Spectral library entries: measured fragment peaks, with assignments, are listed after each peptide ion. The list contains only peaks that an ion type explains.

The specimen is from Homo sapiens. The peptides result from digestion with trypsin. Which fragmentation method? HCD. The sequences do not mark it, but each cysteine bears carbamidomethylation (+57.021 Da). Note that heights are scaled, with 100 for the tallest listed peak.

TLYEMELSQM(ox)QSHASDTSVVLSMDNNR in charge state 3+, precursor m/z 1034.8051
-----
101.072 ... 8% = Q immonium
136.076 ... 52% = Y immonium
175.120 ... 13% = y(1)
187.145 ... 100% = a(2)
215.140 ... 63% = b(2)
261.092 ... 7% = internal-EM
265.120 ... 12% = internal-YE-CO
289.164 ... 6% = y(2)
293.115 ... 35% = internal-YE
378.204 ... 20% = b(3)
403.207 ... 27% = y(3)
424.155 ... 7% = internal-YEM
507.248 ... 22% = b(4)
518.234 ... 15% = y(4)
638.289 ... 6% = b(5)
649.276 ... 12% = y(5)
736.308 ... 42% = y(6)
749.323 ... 5% = b(6)-H2O
767.331 ... 11% = b(6)
823.386 ... 6% = y(15) 2+
849.393 ... 37% = y(7)
866.903 ... 6% = y(16) 2+
880.414 ... 6% = b(7)
931.430 ... 5% = y(8)-NH3
948.461 ... 35% = y(8)
1004.444 ... 9% = y(18) 2+
1047.532 ... 8% = y(9)
1068.480 ... 6% = y(19) 2+
1080.002 ... 9% = y(20)-CH4SO 2+
1111.998 ... 30% = y(20) 2+
1134.561 ... 10% = y(10)
1136.541 ... 9% = y(21)-CH4SO 2+
1168.539 ... 17% = y(21) 2+
1201.059 ... 6% = y(22)-CH4SO 2+
1233.063 ... 14% = y(22) 2+
1235.612 ... 12% = y(11)
1266.590 ... 9% = y(23)-CH4SO 2+
1298.583 ... 19% = y(23) 2+
1331.113 ... 7% = y(24)-CH4SO 2+
1354.095 ... 6% = y(24)-H2O 2+
1363.103 ... 15% = y(24) 2+
1412.635 ... 6% = y(25)-CH4SO 2+
1437.669 ... 11% = y(13)
1444.639 ... 18% = y(25) 2+
1508.708 ... 7% = y(14)
1509.719 ... 8% = y(14) iso1
-----
Posterior probability: 99%